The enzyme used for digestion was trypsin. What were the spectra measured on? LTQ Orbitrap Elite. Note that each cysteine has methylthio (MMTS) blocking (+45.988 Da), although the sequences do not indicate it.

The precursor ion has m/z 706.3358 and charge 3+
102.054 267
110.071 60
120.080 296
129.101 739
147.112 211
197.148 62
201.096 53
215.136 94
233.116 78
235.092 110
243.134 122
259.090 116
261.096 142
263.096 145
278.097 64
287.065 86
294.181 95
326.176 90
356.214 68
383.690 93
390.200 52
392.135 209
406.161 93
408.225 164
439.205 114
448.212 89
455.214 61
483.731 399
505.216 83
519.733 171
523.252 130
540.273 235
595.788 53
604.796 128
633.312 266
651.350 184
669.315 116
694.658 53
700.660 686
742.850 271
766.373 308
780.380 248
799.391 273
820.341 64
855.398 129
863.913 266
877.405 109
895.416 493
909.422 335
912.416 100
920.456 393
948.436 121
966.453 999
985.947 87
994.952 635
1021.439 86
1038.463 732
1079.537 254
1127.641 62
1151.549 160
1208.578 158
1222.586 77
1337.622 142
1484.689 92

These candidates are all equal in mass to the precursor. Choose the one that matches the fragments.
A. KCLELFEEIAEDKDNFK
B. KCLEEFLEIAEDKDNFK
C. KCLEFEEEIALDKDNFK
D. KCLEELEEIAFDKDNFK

Candidate A, KCLELFEEIAEDKDNFK. Ion matches (b and y): 36 for A, 30 for B, 16 for C and 16 for D.

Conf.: high, 99%
Fragment ions:
102.054,imm. E
120.080,imm. F
129.101,y1-H2O
147.112,y1
243.134,internal LE
278.097,b2
294.181,y2
326.176,y5^2+
383.690,y6^2+
390.200,internal ELF
406.161,internal FEE
408.225,y3
439.205,y7-H2O^2+
448.212,y7^2+
455.214,b7^2+
483.731,y8^2+
505.216,internal CLEL
519.733,b8^2+
523.252,y4
540.273,y9^2+
595.788,y10-H2O^2+
604.796,y10^2+
633.312,b5
651.350,y5
669.315,y11^2+
700.660,precursor-NH3^3+
742.850,y12^2+
766.373,y6
780.380,b6
799.391,y13^2+
855.398,b14^2+
863.913,y14^2+
877.405,y7-H2O
895.416,y7
909.422,b7
912.416,b15^2+
920.456,y15^2+
948.436,y8-H2O
966.453,y8
985.947,b16^2+
994.952,y16^2+
1021.439,b8-NH3
1038.463,b8
1079.537,y9
1151.549,b9
1208.578,y10
1222.586,b10
1337.622,y11
1484.689,y12